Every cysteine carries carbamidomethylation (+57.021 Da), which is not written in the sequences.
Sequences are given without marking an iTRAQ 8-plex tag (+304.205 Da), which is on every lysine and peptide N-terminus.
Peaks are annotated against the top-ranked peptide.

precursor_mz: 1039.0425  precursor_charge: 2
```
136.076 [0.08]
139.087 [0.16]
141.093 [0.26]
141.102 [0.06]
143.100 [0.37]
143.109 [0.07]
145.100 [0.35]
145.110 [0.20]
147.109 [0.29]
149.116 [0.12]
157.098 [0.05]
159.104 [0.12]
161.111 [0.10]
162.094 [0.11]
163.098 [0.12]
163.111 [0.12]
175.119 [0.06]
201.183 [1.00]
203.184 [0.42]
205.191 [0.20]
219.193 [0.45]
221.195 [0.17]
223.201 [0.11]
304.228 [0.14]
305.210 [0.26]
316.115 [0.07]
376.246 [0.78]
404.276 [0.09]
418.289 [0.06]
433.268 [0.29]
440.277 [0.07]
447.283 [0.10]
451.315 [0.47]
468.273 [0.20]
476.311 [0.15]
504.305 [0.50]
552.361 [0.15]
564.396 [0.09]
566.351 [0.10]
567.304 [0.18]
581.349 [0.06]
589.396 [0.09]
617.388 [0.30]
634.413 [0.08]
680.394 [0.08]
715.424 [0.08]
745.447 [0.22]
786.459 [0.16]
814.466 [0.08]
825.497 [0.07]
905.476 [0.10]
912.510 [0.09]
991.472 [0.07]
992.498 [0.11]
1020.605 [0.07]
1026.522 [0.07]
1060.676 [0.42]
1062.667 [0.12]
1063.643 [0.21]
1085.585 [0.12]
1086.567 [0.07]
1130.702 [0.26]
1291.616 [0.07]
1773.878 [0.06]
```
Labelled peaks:
451.315	y1 +K
552.361	y2 +T
715.424	y3 +Y
786.459	y4 +A
376.246	b1 +A
433.268	b2 +G
504.305	b3 +A
617.388	b4 +L
745.447	b5 +Q
905.476	b6 +C
992.498	b7 +S
1291.616	b10 +PSD
476.311	a3
589.396	a4
136.076	imm Y
305.210	intact tag
Proposed peptide: AGALQCSPSDAYTK - 0.99
Elemental formula: C75[13C]14H145N23[15N]2O29S | Calculated monoisotopic mass: 2076.0771 Da | Matched intensity: 32% | Bonds covered: 11 of 13 | Source protein: Talin-1 (TLN1, Q9Y490) | Position in protein: 1934-1947 | Neutral mass: 2076.070 Da | Order taken from the database: P8-D10

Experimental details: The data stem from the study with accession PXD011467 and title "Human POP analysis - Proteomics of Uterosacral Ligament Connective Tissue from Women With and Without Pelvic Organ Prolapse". Species: Homo sapiens. Sample conditions: material: uterosacral ligament connective tissue. Peptides were generated by digestion with trypsin. Acquired on Q Exactive.